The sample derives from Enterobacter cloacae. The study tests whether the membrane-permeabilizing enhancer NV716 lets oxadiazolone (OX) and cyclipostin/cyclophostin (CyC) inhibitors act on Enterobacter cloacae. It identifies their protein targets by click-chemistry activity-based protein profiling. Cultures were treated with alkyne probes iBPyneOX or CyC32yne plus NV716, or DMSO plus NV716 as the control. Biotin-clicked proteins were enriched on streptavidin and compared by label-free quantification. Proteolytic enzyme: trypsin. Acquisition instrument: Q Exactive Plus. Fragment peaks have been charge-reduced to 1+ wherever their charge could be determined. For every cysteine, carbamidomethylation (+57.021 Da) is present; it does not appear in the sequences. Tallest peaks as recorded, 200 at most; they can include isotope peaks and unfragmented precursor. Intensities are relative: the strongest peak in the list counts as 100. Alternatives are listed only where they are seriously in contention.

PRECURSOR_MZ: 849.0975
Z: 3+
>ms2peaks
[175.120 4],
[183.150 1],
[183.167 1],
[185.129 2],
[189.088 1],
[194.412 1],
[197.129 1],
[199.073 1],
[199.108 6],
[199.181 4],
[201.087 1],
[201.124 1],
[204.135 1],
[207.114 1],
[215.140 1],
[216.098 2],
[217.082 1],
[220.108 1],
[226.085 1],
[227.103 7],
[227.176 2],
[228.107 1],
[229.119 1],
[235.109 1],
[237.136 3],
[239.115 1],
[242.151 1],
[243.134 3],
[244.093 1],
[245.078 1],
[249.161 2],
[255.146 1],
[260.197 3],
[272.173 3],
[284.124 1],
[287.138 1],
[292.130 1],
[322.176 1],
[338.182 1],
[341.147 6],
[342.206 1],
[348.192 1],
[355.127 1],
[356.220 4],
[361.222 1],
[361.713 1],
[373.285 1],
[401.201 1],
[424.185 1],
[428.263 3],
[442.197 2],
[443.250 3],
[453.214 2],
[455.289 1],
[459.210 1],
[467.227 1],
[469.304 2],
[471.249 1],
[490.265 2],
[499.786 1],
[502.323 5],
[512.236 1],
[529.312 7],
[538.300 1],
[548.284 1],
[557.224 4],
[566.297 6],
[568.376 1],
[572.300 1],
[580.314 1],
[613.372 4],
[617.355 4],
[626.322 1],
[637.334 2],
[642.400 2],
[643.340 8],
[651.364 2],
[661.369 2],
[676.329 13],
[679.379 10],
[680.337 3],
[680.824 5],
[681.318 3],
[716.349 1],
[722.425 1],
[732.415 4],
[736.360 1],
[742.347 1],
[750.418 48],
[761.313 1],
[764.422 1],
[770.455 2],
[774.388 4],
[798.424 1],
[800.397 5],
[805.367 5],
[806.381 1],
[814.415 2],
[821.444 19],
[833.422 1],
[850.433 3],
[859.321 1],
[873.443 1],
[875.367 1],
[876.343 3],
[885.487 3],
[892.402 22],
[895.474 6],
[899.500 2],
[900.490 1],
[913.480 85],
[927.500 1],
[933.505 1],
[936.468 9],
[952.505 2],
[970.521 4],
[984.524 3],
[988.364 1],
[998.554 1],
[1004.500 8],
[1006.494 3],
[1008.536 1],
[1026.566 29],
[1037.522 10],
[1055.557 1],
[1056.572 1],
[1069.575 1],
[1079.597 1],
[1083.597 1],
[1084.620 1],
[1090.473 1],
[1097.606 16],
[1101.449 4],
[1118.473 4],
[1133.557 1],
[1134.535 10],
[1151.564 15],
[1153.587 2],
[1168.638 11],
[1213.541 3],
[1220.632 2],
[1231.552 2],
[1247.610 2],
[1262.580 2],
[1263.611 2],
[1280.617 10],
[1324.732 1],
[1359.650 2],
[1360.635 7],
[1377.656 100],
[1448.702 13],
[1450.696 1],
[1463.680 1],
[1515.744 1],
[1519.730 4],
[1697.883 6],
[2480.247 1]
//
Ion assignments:
ion	m/z
y2 +IK	260.197
y3 +L	373.285
y4 +E	502.323
y5 +D	617.355
y6 +F	764.422
y7 +G	821.444
y8 +D	936.468
y9 +T	1037.522
y10 +N	1151.564
y11 +E	1280.617
y12 +P	1377.656
y13 +A	1448.702
y14 +A	1519.730
b2 +VH	237.136
b3 +T	338.182
b4 +D	453.214
b5 +L	566.297
b6 +I	679.379
b7 +A	750.418
b8 +Y	913.480
b9 +L	1026.566
b10 +A	1097.606
b11 +A	1168.638
y10-H2O	1133.557
y10-NH3	1134.535
y11-H2O	1262.580
y12-H2O	1359.650
y12-NH3	1360.635
y12-H2O^2	680.337
y12-NH3^2	680.824
y13-NH3^2	716.349
b5-H2O	548.284
b6-H2O	661.369
b7-H2O	732.415
b8-H2O	895.474
b10-H2O	1079.597
a5	538.300
a7	722.425
a8	885.487
internal-IA	185.129
internal-TD-CO	189.088
internal-TD-H2O	199.073
internal-PE-CO	199.108
internal-LI-CO	199.181
internal-DL-CO	201.124
internal-AY-CO	207.114
internal-EL-CO	215.140
internal-NT	216.098
internal-TD	217.082
internal-EN-H2O	226.085
internal-PE	227.103
internal-LI	227.176
internal-DL	229.119
internal-AY	235.109
internal-HT	239.115
internal-EL	243.134
internal-EN	244.093
internal-DE	245.078
internal-PEN	341.147
internal-DLI	342.206
internal-IAY	348.192
internal-ELI	356.220
internal-PENT	442.197
internal-TDLI	443.250
internal-HTDL	467.227
internal-DELI	471.249
internal-PENTD	557.224
internal-PE isotope	228.107
Match: VHTDLIAYLAAPENTDGFDELIK, high, 99%
Modified residues: none
Monoisotopic mass: 2544.2748 Da
Precursor error: -1.6 ppm
Bonds covered: 20 of 22
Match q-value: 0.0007
Protein match: RNA polymerase-associated protein RapA (rapA, A0A7H8U9C5)
Organism: Enterobacter cloacae